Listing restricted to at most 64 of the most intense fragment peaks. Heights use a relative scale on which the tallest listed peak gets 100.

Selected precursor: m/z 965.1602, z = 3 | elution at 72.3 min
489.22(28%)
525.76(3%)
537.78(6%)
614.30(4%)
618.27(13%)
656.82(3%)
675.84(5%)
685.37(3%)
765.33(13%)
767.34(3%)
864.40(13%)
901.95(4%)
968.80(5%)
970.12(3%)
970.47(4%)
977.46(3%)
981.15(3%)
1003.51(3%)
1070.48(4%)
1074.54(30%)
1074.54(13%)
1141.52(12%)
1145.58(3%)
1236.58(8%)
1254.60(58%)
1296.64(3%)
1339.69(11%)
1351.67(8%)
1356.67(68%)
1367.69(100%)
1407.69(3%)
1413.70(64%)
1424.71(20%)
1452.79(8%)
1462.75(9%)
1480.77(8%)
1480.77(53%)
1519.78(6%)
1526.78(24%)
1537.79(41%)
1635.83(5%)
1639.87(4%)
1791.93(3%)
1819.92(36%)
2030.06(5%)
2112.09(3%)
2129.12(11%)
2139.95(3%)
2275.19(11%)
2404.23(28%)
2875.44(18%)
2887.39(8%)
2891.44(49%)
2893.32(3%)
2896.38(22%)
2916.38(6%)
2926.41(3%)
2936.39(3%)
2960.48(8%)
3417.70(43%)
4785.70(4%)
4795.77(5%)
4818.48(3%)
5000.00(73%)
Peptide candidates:
1. GNARPTGGAGAC(+57.02)ALLIGPNAPIVFEPGC(+57.02)R (confidence 90%)
PTMs: carbamidomethylation on C12 and carbamidomethylation on C28; Calculated mass: 2892.4487 Da; Precursor mass error: +3.5 ppm; Explained intensity: 58%; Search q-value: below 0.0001; Measured neutral mass: 2892.459 Da
Fragment matches: 1367.69 b_15; 1356.67 y_12; 1413.70 y_13; 1254.60 b_14; 1537.79 b_17; 1819.92 b_20; 1074.54 y_9; 489.22 y_4; 1526.78 y_14; 618.27 y_5; 864.40 y_7; 765.33 y_6; 1141.52 b_13; 2129.12 b_23; 1339.69 a_15; 1462.75 b_16-H2O; 1236.58 b_14-H2O; 1351.67 b_28-NH3++; 1480.77 b_16; 1519.78 b_17-H2O; 537.78 y_9++; 675.84 b_15-NH3++; 2030.06 b_22; 1070.48 b_12; 901.95 b_20-NH3++; 1639.87 y_15; 1791.93 a_20; 1145.58 y_10

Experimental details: Organism(s): Adineta vaga. Experimental condition: material: whole animal soluble protein extract. The digesting enzyme was trypsin. What were the spectra measured on? timsTOF Pro.